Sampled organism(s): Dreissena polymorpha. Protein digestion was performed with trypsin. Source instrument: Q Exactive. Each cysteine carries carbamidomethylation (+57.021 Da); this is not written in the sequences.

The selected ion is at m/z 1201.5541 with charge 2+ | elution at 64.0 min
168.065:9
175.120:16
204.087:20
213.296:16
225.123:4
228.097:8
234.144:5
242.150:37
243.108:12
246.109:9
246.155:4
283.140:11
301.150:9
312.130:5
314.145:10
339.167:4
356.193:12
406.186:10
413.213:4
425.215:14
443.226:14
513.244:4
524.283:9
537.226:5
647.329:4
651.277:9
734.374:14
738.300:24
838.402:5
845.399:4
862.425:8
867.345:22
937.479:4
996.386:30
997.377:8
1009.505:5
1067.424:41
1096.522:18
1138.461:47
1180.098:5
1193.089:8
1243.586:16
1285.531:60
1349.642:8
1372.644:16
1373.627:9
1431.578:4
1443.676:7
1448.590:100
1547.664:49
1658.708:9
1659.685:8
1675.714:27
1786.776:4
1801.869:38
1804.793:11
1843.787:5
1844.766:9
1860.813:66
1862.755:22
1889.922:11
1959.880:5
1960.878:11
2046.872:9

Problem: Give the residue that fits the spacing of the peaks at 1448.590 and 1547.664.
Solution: The gap amounts to 99.074; the matching residue is valine (V) at residue mass 99.068.

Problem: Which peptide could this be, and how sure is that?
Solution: IQNSVGQQVFFAAEESNM(+15.99)CAR
Estimated probability: 0.90

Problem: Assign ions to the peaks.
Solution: [(175.12, "y1"), (246.16, "y2"), (406.19, "y3"), (651.28, "y11++"), (1448.59, "y12"), (1547.66, "y13"), (1675.71, "y14"), (1860.81, "y16"), (1959.88, "y17"), (2046.87, "y18"), (242.15, "b2"), (356.19, "b3"), (443.23, "b4"), (1431.58, "y12-NH3"), (1658.71, "y14-NH3"), (1786.78, "y15-NH3"), (1843.79, "y16-NH3"), (225.12, "b2-NH3"), (339.17, "b3-NH3"), (425.22, "b4-H2O"), (524.28, "b5-H2O"), (838.40, "b8-NH3"), (937.48, "b9-NH3"), (243.11, "internal-QN"), (283.14, "internal-NSV-H2O"), (301.15, "internal-NSV"), (314.15, "internal-GQQ"), (413.21, "internal-VGQQ"), (1960.88, "y17 isotope")]

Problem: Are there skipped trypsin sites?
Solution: There are none.

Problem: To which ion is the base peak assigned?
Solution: m/z 1448.590 corresponds to y12, i.e. the last 12 residues (FFAAEESNMCAR), charge 1+.

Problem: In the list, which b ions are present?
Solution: b2, b3 and b4.

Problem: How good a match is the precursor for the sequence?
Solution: Calculation gives m/z 1201.5468, hence an error of +6.1 ppm.